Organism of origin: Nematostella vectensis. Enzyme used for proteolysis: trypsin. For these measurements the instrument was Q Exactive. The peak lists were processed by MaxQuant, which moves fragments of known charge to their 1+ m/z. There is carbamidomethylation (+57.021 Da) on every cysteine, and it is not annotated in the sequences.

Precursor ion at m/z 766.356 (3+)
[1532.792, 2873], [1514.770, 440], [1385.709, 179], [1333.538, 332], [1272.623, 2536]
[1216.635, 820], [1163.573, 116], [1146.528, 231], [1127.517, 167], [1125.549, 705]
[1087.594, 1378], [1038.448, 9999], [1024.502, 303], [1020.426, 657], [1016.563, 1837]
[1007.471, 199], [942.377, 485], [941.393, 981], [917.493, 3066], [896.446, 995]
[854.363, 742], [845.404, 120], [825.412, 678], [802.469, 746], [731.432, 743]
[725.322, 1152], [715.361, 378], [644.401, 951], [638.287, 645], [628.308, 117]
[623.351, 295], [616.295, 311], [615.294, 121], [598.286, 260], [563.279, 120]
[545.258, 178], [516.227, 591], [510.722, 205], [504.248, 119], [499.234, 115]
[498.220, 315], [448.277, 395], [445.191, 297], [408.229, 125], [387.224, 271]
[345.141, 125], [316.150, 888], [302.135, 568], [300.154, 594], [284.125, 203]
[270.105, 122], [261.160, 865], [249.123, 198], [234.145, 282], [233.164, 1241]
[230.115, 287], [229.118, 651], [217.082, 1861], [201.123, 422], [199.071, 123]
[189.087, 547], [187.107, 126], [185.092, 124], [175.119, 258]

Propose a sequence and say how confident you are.
VSDITQASTENLPSESGNYER
Confidence in the match: very high, 99%

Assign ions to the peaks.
{"y1": 175.119, "y5": 638.287, "y6": 725.322, "y7": 854.363, "y8": 941.393, "y9": 1038.448, "b2": 187.107, "b3": 302.135, "b7": 715.361, "b11": 1146.528, "y9-H2O++": 510.722, "b3-H2O": 284.125, "SDI internal": 316.150, "TEN internal": 345.141}